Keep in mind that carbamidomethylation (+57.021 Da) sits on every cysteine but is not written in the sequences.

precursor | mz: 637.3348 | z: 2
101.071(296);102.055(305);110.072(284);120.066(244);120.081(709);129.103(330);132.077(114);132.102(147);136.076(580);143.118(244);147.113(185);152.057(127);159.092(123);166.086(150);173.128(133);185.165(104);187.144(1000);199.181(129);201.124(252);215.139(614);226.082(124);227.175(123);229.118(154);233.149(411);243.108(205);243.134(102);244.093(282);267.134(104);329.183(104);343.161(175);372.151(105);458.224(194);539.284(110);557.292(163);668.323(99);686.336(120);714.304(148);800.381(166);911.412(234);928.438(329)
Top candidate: TINEVENQILT (very strong, 99%)
Modified residues: none; Formula: C54H92N14O21; Share of listed intensity explained: 62%; Bonds covered: 9 of 10; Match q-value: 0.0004; Termini: one end was not made by the enzyme; Stretches of unproven order: T1-I2
Peak identities:
* 187.14 = a2
* 215.14 = b2
* 233.15 = y2
* 928.44 = b8
* 102.06 = y1-H2O
* 101.07 = imm Q
* 244.09 = int NE
* 201.12 = int EV-CO
* 120.07 = y1
* 911.41 = b8-NH3
* 243.11 = int NQ
* 458.22 = b4
* 343.16 = int NEV
* 800.38 = b7
* 557.29 = b5
* 229.12 = int EV
* 199.18 = int IL-CO
* 226.08 = int NE-H2O
* 227.18 = int IL
* 686.34 = b6
* 539.28 = b5-H2O
* 372.15 = int ENQ
* 329.18 = b3
* 668.32 = b6-H2O

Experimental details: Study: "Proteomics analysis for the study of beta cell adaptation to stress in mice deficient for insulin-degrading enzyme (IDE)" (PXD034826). The sample is from Mus musculus. Protease: trypsin. For these measurements the instrument was timsTOF. Where isotope peaks gave a fragment's charge, it was converted to its singly charged m/z.